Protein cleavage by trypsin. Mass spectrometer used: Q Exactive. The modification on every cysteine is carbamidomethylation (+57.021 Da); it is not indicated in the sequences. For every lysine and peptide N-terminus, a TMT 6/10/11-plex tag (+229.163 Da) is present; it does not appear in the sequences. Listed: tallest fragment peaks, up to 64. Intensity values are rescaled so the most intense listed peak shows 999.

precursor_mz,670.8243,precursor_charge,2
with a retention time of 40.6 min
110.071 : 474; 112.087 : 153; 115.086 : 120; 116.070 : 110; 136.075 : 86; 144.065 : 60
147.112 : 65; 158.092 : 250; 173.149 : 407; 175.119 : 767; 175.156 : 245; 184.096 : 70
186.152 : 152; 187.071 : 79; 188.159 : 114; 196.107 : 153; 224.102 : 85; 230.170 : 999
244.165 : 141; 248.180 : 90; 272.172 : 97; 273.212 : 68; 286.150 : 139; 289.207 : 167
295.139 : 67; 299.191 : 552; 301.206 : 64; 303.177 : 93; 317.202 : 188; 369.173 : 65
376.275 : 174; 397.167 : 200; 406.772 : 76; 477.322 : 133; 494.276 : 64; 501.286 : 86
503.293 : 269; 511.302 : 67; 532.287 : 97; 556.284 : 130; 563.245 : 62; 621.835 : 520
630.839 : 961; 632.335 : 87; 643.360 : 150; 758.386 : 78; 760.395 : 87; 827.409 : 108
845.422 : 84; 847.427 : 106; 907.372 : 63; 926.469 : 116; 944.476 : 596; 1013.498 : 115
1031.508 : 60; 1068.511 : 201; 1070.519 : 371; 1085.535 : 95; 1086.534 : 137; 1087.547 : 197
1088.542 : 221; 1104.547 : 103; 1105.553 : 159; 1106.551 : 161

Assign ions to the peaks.
175.12 (y1 +R), 303.18 (y3 +GA), 503.29 (y5 +SI), 632.34 (y6 +E), 760.40 (y7 +Q), 847.43 (y8 +S), 944.48 (y9 +P), 397.17 (b1 +S[Phospho]), 158.09 (y1-NH3), 286.15 (y3-NH3), 926.47 (y9-H2O), 563.25 (b3-H2O), 827.41 (b6-H3PO4), 907.37 (b6-H2O), 369.17 (a1), 621.84 (parent-H3PO4²⁺), 112.09 (R-NH3 immonium), 230.17 (whole tag)

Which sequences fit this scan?
1. S[Phospho]PSQESIGAR	99%

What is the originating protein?
Caskin-2 (CASKIN2, Q8WXE0), residues 695 to 704.

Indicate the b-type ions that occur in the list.
b1.